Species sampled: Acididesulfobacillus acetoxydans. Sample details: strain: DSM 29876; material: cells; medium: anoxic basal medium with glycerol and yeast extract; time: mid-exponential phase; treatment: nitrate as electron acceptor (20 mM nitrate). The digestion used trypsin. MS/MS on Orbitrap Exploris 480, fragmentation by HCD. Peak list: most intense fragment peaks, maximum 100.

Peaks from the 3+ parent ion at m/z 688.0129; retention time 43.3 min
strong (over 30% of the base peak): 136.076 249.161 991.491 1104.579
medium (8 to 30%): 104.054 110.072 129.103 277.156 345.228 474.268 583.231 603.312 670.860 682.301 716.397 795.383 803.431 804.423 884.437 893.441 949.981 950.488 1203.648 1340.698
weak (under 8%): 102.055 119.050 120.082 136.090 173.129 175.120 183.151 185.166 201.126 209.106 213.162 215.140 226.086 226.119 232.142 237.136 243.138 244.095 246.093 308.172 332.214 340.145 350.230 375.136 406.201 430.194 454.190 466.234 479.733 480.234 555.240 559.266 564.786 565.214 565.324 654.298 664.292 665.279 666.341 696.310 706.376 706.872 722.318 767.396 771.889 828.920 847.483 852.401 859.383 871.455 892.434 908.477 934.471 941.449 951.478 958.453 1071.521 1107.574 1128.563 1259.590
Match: YLENMAHVLGMSLEELGR, probability 99%
Chemical formula: C89H144N24O28S2
Precursor mass error: +7.0 ppm
Cleavages seen: 17 of 17
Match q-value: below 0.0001
Protein: Activator of (R)-2-hydroxyglutaryl-CoA dehydratase (DEACI_0126, A0A8S0X2U2)
Species: Acididesulfobacillus acetoxydans
Precursor neutral mass: 2061.017 Da
Residues the ladder does not order: none
Annotation: 175.120 (y1), 232.142 (y2), 345.228 (y3), 474.268 (y4), 603.312 (y5), 716.397 (y6), 803.431 (y7), 934.471 (y8), 991.491 (y9), 1104.579 (y10), 1203.648 (y11), 1340.698 (y12), 670.860 (y12^2), 706.376 (y13^2), 771.889 (y14^2), 828.920 (y15^2), 893.441 (y16^2), 949.981 (y17^2), 277.156 (b2), 406.201 (b3), 722.318 (b6), 859.383 (b7), 430.194 (b7^2), 958.453 (b8), 479.733 (b8^2), 1071.521 (b9), 1128.563 (b10), 564.786 (b10^2), 1259.590 (b11), 884.437 (y16-H2O^2), 249.161 (a2), 173.129 (internal SL-CO), 185.166 (internal VL-CO), 201.126 (internal SL), 209.106 (internal AH), 213.162 (internal VL), 215.140 (internal LE-CO), 226.086 (internal EN-H2O), 237.136 (internal HV), 243.138 (internal LE), 244.095 (internal EN), 246.093 (internal NM), 308.172 (internal AHV), 340.145 (internal MAH), 375.136 (internal ENM), 454.190 (internal NMAH), 102.055 (imm. E), 104.054 (imm. M), 110.072 (imm. H), 136.076 (imm. Y), 480.234 (b8^2 13C), 706.872 (y13^2 13C), 950.488 (y17^2 13C)